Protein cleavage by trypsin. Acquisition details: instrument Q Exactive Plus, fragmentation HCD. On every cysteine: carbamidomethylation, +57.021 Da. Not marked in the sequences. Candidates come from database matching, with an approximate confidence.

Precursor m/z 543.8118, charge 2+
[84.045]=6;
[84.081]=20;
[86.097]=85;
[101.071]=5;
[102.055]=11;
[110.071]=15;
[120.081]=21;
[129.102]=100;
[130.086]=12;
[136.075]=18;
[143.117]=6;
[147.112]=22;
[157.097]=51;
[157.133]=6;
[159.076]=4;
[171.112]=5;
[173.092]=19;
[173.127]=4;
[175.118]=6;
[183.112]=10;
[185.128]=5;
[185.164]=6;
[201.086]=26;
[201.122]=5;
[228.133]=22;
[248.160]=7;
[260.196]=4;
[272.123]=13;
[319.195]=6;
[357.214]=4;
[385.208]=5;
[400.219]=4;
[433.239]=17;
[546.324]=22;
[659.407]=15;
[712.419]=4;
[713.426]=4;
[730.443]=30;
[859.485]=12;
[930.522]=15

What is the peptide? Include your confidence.
GVAEAIINATK (confidence 0.99)

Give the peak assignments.
y1 = 147.112, y2 = 248.160, y3 = 319.195, y4 = 433.239, y5 = 546.324, y6 = 659.407, y7 = 730.443, y8 = 859.485, y9 = 930.522, b2 = 157.097, b3 = 228.133, y1-NH3 = 130.086, y7-NH3++ = 357.214, a2 = 129.102, int(VA-CO) = 143.117, int(AI-CO) = 157.133, int(VA) = 171.112, int(AT) = 173.092, int(AI) = 185.128, int(AE) = 201.086, int(AEA) = 272.123, int(AEAI) = 385.208, int(INAT) = 400.219, imm. E-H2O = 84.045, imm. K-NH3 = 84.081, imm. L/I = 86.097, imm. E = 102.055

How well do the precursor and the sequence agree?
+0.9 ppm, based on a calculated m/z of 543.8113.

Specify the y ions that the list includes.
y1, y2, y3, y4, y5, y6, y7, y8 and y9.

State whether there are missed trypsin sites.
Missed cleavages: none.

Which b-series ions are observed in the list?
b2 and b3.